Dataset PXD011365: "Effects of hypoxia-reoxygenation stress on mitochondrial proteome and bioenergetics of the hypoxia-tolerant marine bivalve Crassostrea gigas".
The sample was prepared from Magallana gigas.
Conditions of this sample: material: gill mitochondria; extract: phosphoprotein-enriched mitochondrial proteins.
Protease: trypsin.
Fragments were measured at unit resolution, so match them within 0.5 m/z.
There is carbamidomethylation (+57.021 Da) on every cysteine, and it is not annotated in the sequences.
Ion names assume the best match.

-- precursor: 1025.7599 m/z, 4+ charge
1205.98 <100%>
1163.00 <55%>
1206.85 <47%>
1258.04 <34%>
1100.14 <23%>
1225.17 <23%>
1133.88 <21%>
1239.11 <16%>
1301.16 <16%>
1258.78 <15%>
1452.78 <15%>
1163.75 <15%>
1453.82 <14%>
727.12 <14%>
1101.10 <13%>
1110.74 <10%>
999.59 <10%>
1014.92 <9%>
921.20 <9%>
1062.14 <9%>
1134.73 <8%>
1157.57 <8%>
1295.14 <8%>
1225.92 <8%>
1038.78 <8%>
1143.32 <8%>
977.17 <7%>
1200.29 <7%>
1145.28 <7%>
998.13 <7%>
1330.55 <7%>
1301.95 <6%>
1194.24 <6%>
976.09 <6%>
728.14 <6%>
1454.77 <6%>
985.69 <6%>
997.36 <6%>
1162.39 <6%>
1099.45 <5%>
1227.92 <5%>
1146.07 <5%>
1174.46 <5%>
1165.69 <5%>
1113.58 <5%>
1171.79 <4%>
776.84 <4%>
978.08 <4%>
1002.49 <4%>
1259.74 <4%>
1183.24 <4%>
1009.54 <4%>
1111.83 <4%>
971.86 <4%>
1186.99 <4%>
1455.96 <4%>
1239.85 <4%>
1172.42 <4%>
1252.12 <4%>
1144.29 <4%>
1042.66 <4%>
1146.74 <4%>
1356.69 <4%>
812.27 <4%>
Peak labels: 1113.58 -> y10 | 1452.78 -> y13 +PEL | 921.20 -> y17(2+) | 1356.69 -> y25(2+) | 1014.92 -> y28(3+) +LDT | 1062.14 -> y30(3+) +AA | 1100.14 -> y31(3+) +N | 1133.88 -> y32(3+) +T | 1205.98 -> y34(3+) +ES | 1258.04 -> y36(3+) +GV | 1009.54 -> b20(2+) | 1163.00 -> y21(2+) or y33(3+) | 1453.82 -> y13 M+1
Proposed sequence: LSEGVESTNAALDTSDADKLLESMAVPELAIHSVIADCK [confident]
Chemical formula: C173H287N45O65S2
Calculated monoisotopic mass: 4098.9977 Da
Precursor error: +3.1 ppm
Bonds covered: 11 of 38
Precursor neutral mass: 4099.010 Da
Residues whose order the peaks leave open: L1-E3, G4-V5, E6-S7, L12-T14, S15-L20, L21-E22, S23-V26, P27-L29, A30-K39